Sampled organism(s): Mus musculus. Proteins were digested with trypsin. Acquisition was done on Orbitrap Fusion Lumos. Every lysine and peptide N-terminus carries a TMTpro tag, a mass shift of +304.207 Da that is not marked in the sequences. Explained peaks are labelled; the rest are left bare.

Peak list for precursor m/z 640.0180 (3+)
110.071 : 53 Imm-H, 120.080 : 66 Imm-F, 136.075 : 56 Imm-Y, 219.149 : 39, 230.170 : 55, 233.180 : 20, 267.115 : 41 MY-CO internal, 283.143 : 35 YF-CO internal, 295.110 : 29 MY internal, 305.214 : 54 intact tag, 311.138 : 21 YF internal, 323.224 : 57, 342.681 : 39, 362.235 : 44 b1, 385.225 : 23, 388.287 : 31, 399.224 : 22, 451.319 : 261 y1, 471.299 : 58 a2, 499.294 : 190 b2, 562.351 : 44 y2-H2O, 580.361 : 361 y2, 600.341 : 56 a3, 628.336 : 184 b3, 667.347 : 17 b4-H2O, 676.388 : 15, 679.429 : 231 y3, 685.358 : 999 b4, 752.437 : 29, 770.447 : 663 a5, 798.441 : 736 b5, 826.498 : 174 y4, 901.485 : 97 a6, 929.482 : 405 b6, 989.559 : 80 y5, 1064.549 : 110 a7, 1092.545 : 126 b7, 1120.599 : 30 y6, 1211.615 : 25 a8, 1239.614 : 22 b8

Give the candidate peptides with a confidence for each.
GHEGIMYFVEK
Confidence: very high, 99%

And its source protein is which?
Myomesin-1 (Myom1, Q62234), residues 645 to 655.

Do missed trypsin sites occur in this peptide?
No, none.

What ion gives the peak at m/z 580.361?
You are looking at y2 at m/z 580.361, which corresponds to the last 2 residues (EK), charge 1+.

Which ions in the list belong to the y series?
y1, y2, y3, y4, y5 and y6.